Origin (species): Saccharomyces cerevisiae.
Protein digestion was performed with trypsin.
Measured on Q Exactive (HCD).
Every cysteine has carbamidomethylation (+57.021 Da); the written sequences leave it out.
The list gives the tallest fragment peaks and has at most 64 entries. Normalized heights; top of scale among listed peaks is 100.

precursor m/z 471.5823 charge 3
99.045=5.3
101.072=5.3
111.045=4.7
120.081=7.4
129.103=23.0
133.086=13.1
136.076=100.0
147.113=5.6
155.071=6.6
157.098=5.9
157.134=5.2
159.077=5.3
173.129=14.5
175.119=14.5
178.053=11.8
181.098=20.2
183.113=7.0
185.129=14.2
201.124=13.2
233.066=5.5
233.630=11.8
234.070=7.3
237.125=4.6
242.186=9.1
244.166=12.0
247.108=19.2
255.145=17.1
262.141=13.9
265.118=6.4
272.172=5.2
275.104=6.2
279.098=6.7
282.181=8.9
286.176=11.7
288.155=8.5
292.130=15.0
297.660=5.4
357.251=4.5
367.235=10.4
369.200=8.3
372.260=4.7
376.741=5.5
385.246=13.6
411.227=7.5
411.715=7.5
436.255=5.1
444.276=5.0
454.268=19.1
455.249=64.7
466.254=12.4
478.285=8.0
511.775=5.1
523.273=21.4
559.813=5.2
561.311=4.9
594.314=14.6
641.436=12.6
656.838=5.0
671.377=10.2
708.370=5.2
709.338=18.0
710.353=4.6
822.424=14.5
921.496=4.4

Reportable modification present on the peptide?
No, none.

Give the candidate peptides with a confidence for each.
NYISLIDWFNK
Reliability: 0.95

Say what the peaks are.
F immonium	120.081
y1-H2O	129.103
Y immonium	136.076
y1	147.113
y4^2	297.660
y6^2	411.715
y8^2	511.775
y4	594.314
y5	709.338
y6	822.424

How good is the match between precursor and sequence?
Calculated m/z 471.5785 implies an error of +8.1 ppm.

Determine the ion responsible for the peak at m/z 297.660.
The peak at m/z 297.660 comes from y4^2, that is, the last 4 residues (WFNK), charge 2+.